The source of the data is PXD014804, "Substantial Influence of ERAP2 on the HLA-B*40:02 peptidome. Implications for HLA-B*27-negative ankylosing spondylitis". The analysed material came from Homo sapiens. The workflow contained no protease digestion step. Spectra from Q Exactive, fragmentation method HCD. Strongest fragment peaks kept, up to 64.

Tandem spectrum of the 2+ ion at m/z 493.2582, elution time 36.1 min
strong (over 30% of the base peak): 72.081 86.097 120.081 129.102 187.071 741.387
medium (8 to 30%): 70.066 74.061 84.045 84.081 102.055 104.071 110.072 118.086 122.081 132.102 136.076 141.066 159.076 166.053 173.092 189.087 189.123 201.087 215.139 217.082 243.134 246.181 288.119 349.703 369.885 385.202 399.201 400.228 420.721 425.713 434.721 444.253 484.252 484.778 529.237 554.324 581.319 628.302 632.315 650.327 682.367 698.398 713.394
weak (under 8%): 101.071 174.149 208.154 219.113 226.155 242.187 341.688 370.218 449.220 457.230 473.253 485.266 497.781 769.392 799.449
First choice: GETPKHFAV
ID confidence: 99%
Other candidates: none
Modifications: none
Calculated mass: 984.5029 Da
Precursor mass error: -1.0 ppm
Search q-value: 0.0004
Organism: Homo sapiens
Order not shown by the fragments: G1-E2, P4-K5
Fragment annotation:
immonium P 70.066
immonium V 72.081
immonium T 74.061
immonium E-H2O 84.045
immonium K-NH3 84.081
immonium E 102.055
immonium H 110.072
y1 118.086
immonium F 120.081
a2 159.076
b2 187.071
y2 189.123
b3 288.119
y6²⁺ 349.703
b7²⁺ 399.201
y7²⁺ 400.228
b8-H2O²⁺ 425.713
b8²⁺ 434.721
y4 473.253
precursor-H2O²⁺ 484.252
int. PKHFA 581.319
b6-H2O 632.315
b6 650.327
y6 698.398
y7 799.449